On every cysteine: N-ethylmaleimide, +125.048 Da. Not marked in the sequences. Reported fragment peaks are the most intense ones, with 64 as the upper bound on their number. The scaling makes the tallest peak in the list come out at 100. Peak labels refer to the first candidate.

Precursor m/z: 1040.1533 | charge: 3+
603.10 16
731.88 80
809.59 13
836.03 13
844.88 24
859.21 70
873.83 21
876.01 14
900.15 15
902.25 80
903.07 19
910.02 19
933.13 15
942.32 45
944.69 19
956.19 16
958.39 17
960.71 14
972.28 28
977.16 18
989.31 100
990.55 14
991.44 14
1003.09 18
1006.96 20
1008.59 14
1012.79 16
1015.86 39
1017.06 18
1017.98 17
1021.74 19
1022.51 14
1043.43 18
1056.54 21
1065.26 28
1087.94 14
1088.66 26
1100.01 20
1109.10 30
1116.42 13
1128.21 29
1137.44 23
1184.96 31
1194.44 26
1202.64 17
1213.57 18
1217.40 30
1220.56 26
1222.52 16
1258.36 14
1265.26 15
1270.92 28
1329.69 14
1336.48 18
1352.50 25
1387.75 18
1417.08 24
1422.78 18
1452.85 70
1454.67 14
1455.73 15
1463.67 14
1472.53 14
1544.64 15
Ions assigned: 603.10: y5, 902.25: y8, 989.31: y9, 1217.40: y11, 873.83: y16++, 942.32: y17++, 1270.92: y22++, 1352.50: y23++, 1417.08: y24++, 1452.85: y25++, 1015.86: b17++, 1065.26: b18++, 1109.10: b19++, 1137.44: b20++, 1258.36: b22++, 1387.75: b24++, 1472.53: b26++, 972.28: y9-NH3, 1100.01: b19-H2O++, 1184.96: b21-H2O++, 1463.67: b26-H2O++, 903.07: y8 13C
Possible peptides:
1. TIAEYNEDIWHLGETEEVSGIEEEAVR - very high
Formula: C135H204N34O51; Explained intensity: 46%; Bonds covered: 14 of 26; Precursor neutral mass: 3117.438 Da; Residues the ladder does not order: T1-I2, N6-W10, L12-E16, I21-E22, A25-V26

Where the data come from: The peptides come from proteins digested with trypsin. The instrument in this experiment was Orbitrap Fusion Lumos; ions were fragmented by CID. MS2 resolution: low (0.5 m/z tolerance).